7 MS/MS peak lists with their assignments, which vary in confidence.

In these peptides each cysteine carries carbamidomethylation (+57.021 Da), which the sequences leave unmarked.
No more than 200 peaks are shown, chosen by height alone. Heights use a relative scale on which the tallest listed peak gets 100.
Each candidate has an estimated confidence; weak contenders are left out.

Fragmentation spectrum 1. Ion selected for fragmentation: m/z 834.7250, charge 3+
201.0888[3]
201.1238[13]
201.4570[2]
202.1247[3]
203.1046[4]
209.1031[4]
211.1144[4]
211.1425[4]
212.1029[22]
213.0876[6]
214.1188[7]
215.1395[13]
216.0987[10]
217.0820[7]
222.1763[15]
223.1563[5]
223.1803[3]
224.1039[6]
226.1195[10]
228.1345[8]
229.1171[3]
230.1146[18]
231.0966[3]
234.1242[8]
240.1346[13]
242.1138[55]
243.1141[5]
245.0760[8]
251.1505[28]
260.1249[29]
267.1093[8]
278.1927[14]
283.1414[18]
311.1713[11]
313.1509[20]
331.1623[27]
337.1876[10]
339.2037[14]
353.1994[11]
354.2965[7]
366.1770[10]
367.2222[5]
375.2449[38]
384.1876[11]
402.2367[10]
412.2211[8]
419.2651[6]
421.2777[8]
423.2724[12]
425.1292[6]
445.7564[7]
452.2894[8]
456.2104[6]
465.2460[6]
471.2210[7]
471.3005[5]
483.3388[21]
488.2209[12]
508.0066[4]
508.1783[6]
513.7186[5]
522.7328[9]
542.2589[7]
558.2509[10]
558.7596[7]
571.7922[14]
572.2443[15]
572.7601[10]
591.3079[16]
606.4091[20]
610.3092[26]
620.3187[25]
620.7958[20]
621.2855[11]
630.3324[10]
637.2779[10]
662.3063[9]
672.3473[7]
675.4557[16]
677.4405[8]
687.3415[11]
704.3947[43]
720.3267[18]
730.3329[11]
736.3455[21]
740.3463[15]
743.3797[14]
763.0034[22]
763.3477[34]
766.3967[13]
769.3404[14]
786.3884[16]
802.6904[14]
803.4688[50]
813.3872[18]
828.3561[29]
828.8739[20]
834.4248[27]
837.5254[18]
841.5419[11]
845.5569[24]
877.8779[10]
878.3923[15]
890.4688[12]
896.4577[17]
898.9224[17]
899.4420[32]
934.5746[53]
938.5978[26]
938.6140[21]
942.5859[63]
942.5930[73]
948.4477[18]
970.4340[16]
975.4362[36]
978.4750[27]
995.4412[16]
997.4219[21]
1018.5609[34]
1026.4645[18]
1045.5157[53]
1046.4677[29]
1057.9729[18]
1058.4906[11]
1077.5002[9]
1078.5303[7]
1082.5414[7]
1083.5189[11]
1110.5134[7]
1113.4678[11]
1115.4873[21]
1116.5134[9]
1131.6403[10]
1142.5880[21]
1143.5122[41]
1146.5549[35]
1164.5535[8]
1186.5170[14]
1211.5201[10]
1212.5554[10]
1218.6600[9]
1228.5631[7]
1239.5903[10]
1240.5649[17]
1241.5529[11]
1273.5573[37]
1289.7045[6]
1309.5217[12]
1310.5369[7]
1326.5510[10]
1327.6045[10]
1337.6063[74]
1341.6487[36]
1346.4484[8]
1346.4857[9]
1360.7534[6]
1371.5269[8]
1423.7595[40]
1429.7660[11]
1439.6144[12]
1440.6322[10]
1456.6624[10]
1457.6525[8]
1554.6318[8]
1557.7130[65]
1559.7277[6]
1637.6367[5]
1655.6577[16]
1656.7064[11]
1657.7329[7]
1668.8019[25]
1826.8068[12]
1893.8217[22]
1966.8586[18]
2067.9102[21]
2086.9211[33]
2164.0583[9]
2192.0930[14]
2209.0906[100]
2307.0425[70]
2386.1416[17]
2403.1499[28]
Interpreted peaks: 353.1994: y3 +SDK[+4.0251] | 662.3063: y6 +GHD | 763.3477: y7 +T | 878.3923: y8 +D | 975.4362: y9 +P | 488.2209: y9++ | 1371.5269: y13 | 591.3079: b4 | 704.3947: b5 +L | 803.4688: b6 +V | 402.2367: b6++ | 445.7564: b7++ +S | 1018.5609: b8 +Q | 1131.6403: b9 +L | 1218.6600: b10 +S | 1289.7045: b11 +A | 1360.7534: b12 +A | 522.7328: y10-H3PO4++ | 1115.4873: y11-H3PO4 | 558.2509: y11-H3PO4++ | 1186.5170: y12-H3PO4 | 1273.5573: y13-H3PO4 | 637.2779: y13-H3PO4++ | 1893.8217: y18-H2O | 1429.7660: b13-H3PO4 | 1110.5134: b20-NH3++
Candidate: R[+6.0201]NQWLVSQLSAAS[+79.9663]PDTGHDSDK[+4.0251] (0.85)
Formula: C95[13C]6H155[2H]4N32O40P | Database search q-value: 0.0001

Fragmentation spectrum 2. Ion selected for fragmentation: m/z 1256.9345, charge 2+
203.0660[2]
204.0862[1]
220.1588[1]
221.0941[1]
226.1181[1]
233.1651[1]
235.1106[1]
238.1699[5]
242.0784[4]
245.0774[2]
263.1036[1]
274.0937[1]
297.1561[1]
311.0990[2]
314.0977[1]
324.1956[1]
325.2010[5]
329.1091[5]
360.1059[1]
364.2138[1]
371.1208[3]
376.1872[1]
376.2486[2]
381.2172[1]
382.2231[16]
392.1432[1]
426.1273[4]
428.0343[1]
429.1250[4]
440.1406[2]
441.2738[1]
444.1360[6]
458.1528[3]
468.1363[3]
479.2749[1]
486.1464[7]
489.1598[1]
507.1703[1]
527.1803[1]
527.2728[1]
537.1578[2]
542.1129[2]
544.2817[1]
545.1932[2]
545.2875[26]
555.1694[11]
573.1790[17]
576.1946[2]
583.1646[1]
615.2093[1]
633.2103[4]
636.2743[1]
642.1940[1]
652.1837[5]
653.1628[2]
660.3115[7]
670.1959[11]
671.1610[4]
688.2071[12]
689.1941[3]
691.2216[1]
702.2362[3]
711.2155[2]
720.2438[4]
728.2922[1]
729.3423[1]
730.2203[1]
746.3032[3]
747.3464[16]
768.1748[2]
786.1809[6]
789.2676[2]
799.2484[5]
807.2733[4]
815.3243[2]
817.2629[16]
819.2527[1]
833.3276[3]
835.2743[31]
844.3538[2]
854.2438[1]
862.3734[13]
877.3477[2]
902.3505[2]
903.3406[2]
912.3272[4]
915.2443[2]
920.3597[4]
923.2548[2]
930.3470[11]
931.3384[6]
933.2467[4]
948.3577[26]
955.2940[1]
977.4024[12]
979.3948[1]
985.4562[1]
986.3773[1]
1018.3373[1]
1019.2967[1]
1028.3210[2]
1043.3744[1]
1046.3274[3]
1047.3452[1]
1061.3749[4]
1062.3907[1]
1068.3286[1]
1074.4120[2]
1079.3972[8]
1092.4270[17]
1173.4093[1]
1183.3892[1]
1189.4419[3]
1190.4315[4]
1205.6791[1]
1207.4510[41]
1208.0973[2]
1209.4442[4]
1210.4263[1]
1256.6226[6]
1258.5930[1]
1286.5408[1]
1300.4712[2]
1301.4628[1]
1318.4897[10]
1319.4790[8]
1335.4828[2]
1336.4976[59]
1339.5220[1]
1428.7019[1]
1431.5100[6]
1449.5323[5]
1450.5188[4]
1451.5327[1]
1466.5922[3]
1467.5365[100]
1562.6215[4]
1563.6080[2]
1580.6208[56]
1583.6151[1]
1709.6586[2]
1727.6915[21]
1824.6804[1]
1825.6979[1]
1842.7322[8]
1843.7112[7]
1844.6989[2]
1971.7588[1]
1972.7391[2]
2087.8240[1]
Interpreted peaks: 238.1699: y2 +SK[+4.0251] | 325.2010: y3 +S | 382.2231: y4 +G | 545.2875: y5 +Y | 660.3115: y6 +D | 747.3464: y7 +S | 862.3734: y8 +D | 977.4024: y9 +D | 1092.4270: y10 +D | 1207.4510: y11 +D | 1336.4976: y12 +E | 1467.5365: y13 +M | 1580.6208: y14 +L | 1727.6915: y15 +F | 1842.7322: y16 +D | 1971.7588: y17 +E | 986.3773: y17++ | 203.0660: b2 +DS | 542.1129: b5 +GS[+79.9663]D | 671.1610: b6 +E | 786.1809: b7 +D | 933.2467: b8 +F | 1046.3274: b9 +L | 220.1588: y2-H2O | 364.2138: y4-H2O | 527.2728: y5-H2O | 729.3423: y7-H2O | 844.3538: y8-H2O | 1074.4120: y10-H2O | 1189.4419: y11-H2O | 1190.4315: y11-NH3 | 1318.4897: y12-H2O | 1449.5323: y13-H2O | 1562.6215: y14-H2O | 1825.6979: y16-NH3 | 242.0784: b3-H2O | 329.1091: b4-H3PO4 | 444.1360: b5-H3PO4 | 573.1790: b6-H3PO4 | 688.2071: b7-H3PO4 | 768.1748: b7-H2O | 835.2743: b8-H3PO4 | 915.2443: b8-H2O | 948.3577: b9-H3PO4 | 1028.3210: b9-H2O | 1079.3972: b10-H3PO4 | 1018.3373: a9 | 221.0941: internal YG | 245.0774: internal DE | 263.1036: internal DF | 360.1059: internal DED | 376.1872: internal DFL | 392.1432: internal EDF | 507.1703: internal DEDF
Candidate: DSGS[+79.9663]DEDFLMEDDDDSDYGSSK[+4.0251] (0.90) / DS[+79.9663]GSDEDFLMEDDDDSDYGSSK[+4.0251] (0.05)
The doubt is over which residue is modified.
Formula: C96H134[2H]4N23O52PS | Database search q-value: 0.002

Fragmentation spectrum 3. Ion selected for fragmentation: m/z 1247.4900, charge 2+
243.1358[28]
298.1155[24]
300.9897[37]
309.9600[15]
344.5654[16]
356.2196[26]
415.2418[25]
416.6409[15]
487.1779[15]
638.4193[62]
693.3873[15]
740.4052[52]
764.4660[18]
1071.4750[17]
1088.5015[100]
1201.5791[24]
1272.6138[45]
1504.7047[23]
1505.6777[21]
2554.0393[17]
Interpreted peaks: 415.2418: y3 +SFR[+6.0201] | 740.4052: y6 +PLD | 1088.5015: y9 +CGM | 1201.5791: y10 +I | 1272.6138: y11 +A | 1504.7047: y13 +TM | 1071.4750: y9-NH3 | 298.1155: b3-H3PO4
Candidate: NNS[+79.9663]YTS[+79.9663]YTMAICGMPLDSFR[+6.0201] (0.20) / NNS[+79.9663]YT[+79.9663]SYTMAICGMPLDSFR[+6.0201] (0.15) / NNS[+79.9663]Y[+79.9663]TSYTMAICGMPLDSFR[+6.0201] (0.10) / NNS[+79.9663]YTSY[+79.9663]TMAICGMPLDSFR[+6.0201] (0.10)
The doubt is over which residue is modified.

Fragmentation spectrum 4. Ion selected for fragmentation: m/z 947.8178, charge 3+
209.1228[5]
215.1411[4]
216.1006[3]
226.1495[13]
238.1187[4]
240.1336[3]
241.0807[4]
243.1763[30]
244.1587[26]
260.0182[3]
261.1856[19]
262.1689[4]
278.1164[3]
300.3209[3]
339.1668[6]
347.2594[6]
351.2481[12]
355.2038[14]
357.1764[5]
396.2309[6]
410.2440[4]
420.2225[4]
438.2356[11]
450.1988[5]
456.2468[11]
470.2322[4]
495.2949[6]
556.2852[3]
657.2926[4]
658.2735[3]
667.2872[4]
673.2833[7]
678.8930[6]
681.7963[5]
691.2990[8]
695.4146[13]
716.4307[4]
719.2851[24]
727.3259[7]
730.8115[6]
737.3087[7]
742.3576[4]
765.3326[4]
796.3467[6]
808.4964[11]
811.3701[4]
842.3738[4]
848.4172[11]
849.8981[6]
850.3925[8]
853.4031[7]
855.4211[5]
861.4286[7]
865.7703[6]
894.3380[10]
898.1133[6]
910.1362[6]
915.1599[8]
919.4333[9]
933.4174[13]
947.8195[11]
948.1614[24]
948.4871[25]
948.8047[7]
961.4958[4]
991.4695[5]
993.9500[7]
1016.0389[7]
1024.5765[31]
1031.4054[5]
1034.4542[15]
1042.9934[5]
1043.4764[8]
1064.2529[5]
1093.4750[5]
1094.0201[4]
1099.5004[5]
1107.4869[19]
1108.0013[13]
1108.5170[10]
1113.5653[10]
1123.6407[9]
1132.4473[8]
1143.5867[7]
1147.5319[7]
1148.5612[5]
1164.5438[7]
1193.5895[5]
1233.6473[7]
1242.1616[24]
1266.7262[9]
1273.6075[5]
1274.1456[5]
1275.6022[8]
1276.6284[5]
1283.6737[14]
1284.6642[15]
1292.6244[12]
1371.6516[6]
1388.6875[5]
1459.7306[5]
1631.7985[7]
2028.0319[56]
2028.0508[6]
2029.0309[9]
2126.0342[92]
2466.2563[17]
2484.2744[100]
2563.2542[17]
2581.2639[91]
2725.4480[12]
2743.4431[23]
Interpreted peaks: 355.2038: y3 +SSR[+6.0201] | 470.2322: y4 +D | 727.3259: y6 +QE | 894.3380: y7 +S[+79.9663] | 1031.4054: y8 +H | 1132.4473: y9 +T | 2126.0342: y19 | 2581.2639: y24 | 261.1856: b2 +K[+4.0251]Q | 716.4307: b7 | 796.3467: y7-H3PO4 | 933.4174: y8-H3PO4 | 1034.4542: y9-H3PO4 | 1147.5319: y10-H3PO4 | 1275.6022: y11-H3PO4 | 1388.6875: y12-H3PO4 | 1459.7306: y13-H3PO4 | 1631.7985: y15-H3PO4 | 2028.0508: y19-H3PO4 | 2466.2563: y23-H2O | 2563.2542: y24-H2O | 1242.1616: y24-H3PO4++ | 243.1763: b2-H2O | 244.1587: b2-NH3 | 1266.7262: b13-H2O | 1113.5653: b21-NH3++ | 915.1599: prec-H3PO4+++ | 947.8195: prec+++ | 357.1764: internal PTGT | 456.2468: internal PTGTV | 948.1614: prec+++ 13C
Candidate: K[+4.0251]QPTGTVPLSVTAALQLTHS[+79.9663]QEDSSR[+6.0201] (0.99)
Formula: C110[13C]6H192[2H]4N35O45P | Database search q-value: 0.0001

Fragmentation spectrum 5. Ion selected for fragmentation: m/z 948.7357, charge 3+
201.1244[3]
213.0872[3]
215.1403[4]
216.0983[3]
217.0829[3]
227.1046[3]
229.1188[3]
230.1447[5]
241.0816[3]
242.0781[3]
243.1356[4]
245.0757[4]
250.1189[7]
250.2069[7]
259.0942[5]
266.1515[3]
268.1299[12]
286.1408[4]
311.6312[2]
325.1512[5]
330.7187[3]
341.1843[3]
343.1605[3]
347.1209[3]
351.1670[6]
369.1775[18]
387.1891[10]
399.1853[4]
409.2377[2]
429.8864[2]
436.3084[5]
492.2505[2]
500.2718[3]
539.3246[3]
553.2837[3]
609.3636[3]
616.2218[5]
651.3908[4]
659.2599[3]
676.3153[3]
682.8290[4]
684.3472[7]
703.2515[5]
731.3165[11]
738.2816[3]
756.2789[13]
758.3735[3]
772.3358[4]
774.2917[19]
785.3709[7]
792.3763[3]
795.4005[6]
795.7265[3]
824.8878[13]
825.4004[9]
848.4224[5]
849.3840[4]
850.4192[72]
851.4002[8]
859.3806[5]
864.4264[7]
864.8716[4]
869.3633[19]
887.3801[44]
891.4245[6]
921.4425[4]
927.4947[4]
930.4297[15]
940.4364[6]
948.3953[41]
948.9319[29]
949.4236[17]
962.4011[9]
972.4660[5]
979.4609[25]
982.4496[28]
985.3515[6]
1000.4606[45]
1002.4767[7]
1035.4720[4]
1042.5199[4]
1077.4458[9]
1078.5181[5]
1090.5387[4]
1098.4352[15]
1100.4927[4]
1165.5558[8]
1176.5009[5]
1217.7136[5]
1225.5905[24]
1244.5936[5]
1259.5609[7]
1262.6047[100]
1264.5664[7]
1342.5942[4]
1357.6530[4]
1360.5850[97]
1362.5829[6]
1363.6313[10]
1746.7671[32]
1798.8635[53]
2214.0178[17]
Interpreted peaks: 250.2069: y2 +VK[+4.0251] | 436.3084: y4 +SV | 795.4005: y7 +DDE | 962.4011: y8 +S[+79.9663] | 1176.5009: y10 +VD | 1360.5850: y12 +PS | 731.3165: y13++ +T | 1746.7671: y16 +PST | 930.4297: y17++ +I | 347.1209: b4 | 985.3515: b10 | 1098.4352: b11 +I | 864.4264: y8-H3PO4 | 979.4609: y9-H3PO4 | 1078.5181: y10-H3PO4 | 1165.5558: y11-H3PO4 | 1262.6047: y12-H3PO4 | 242.0781: b3-H2O | 616.2218: b7-H3PO4 | 703.2515: b8-H3PO4 | 774.2917: b9-H3PO4 | 887.3801: b10-H3PO4 | 1000.4606: b11-H3PO4 | 217.0829: internal ES | 245.0757: internal DE | 268.1299: internal PST-H2O | 286.1408: internal PST | 387.1891: internal PSTT | 399.1853: internal PSVD
Candidate: DSGSDT[+79.9663]ASAIIPSTTPSVDS[+79.9663]DDESVVK[+4.0251] (0.60) / DSGSDTAS[+79.9663]AIIPSTTPSVDS[+79.9663]DDESVVK[+4.0251] (0.30) / DSGS[+79.9663]DTASAIIPSTTPSVDS[+79.9663]DDESVVK[+4.0251] (0.05)
The doubt is over which residue is modified.

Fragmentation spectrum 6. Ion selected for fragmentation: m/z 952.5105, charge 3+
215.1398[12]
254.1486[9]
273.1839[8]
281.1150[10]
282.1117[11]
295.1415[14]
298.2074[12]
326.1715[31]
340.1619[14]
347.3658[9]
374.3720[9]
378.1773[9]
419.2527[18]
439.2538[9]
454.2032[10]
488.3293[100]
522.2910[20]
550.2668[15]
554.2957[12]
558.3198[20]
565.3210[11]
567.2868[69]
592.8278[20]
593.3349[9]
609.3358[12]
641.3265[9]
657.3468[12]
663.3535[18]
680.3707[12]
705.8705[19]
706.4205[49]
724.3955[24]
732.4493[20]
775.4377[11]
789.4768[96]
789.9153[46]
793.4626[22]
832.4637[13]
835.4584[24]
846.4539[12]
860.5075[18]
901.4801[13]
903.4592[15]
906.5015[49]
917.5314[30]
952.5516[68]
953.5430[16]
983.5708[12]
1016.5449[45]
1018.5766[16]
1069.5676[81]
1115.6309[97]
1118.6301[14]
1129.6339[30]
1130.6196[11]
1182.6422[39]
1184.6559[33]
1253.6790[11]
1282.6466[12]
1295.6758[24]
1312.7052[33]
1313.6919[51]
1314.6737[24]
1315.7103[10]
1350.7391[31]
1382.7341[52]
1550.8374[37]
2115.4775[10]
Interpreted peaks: 488.3293: y4 | 732.4493: y6 +PF | 789.4768: y7 +G | 860.5075: y8 +A | 917.5314: y9 +G | 1018.5766: y10 +T | 1115.6309: y11 +P | 558.3198: y11++ | 1282.6466: y12 +S[+79.9663] | 680.3707: b6 | 793.4626: b7 +L | 1118.6301: b10 +PLD | 1184.6559: y12-H3PO4 | 592.8278: y12-H3PO4++ | 1312.7052: y13-H3PO4 | 663.3535: b6-NH3 | 775.4377: b7-H2O | 1315.7103: b12-NH3 | 326.1715: internal PLD | 340.1619: internal PNQ | 439.2538: internal LPLD | 454.2032: internal PNQN | 567.2868: internal PNQNL | 593.3349: y12-H3PO4++ 13C
Candidate: LLPNQNLPLDITLQS[+79.9663]PTGAGPFPPIR[+6.0201] (0.90)
Formula: C121[13C]6H206N33O39P | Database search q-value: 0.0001

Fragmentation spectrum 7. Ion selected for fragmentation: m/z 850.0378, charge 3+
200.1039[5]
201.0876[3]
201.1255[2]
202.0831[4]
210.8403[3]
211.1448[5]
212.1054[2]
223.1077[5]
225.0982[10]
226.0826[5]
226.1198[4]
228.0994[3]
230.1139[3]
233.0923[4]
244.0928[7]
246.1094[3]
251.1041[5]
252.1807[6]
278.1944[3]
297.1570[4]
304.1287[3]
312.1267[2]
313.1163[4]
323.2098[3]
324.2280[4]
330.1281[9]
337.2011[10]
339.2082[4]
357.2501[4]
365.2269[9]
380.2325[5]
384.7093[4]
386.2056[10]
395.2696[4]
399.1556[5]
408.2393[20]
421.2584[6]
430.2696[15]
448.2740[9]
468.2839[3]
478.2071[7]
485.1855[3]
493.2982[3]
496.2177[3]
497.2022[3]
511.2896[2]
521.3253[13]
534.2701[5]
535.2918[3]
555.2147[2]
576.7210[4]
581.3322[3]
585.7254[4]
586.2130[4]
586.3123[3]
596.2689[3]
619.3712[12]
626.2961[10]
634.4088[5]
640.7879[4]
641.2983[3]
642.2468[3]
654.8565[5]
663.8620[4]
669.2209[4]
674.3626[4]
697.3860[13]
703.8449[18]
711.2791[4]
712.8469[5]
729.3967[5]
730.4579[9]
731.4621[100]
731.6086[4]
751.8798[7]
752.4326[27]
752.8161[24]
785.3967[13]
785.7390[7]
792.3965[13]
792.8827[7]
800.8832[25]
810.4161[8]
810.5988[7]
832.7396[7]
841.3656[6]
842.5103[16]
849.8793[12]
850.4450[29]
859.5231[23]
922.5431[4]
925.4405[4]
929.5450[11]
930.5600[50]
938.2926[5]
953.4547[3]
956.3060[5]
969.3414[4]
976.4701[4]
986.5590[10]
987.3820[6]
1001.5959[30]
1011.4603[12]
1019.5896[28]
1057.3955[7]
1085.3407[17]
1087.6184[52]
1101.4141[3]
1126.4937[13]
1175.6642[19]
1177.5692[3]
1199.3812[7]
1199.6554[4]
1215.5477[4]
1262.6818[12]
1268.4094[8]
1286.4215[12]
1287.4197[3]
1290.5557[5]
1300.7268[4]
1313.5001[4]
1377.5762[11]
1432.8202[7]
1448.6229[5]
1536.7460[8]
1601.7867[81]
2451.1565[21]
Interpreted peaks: 337.2011: y3 +GEK[+4.0251] | 408.2393: y4 +A | 521.3253: y5 +L | 634.4088: y6 +L | 731.4621: y7 +P | 859.5231: y8 +Q | 430.2696: y8++ | 930.5600: y9 +A | 1001.5959: y10 +A | 1175.6642: y12 +SS | 1262.6818: y13 +S | 225.0982: b2 +SH | 312.1267: b3 +S | 399.1556: b4 +S | 956.3060: b9 | 1085.3407: b10 +E | 1199.3812: b11 +N | 1286.4215: b12 +S | 842.5103: y8-NH3 | 421.2584: y8-H2O++ | 555.2147: b6-H3PO4 | 642.2468: b7-H3PO4 | 938.2926: b9-H2O | 987.3820: b10-H3PO4 | 1101.4141: b11-H3PO4 | 1268.4094: b12-H2O | 212.1054: internal SAA-H2O | 228.0994: internal SSA-H2O | 230.1139: internal SAA | 246.1094: internal SSA | 297.1570: internal AQP | 324.2280: internal PLL | 395.2696: internal PLLA | 581.3322: internal PLLAGE | 1287.4197: b12 13C
Candidate: SHSSS[+79.9663]SSSEENSSSSAAQPLLAGEK[+4.0251] (0.30) / SHSSSS[+79.9663]SSEENSSSSAAQPLLAGEK[+4.0251] (0.20) / SHSSSSS[+79.9663]SEENSSSSAAQPLLAGEK[+4.0251] (0.15) / SHS[+79.9663]SSSSSEENSSSSAAQPLLAGEK[+4.0251] (0.10)
The doubt is over which residue is modified.

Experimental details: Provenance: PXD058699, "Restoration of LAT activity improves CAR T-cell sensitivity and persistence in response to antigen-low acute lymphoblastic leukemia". Sample from Homo sapiens. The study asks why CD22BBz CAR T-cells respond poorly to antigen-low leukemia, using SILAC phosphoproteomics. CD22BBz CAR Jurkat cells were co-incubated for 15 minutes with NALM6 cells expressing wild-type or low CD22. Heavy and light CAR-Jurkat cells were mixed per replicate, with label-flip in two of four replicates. Proteins were cut into peptides with trypsin. Spectra from Q Exactive HF-X. These are deconvoluted peaks, so an ion of higher charge, the precursor included, can appear at its 1+ m/z.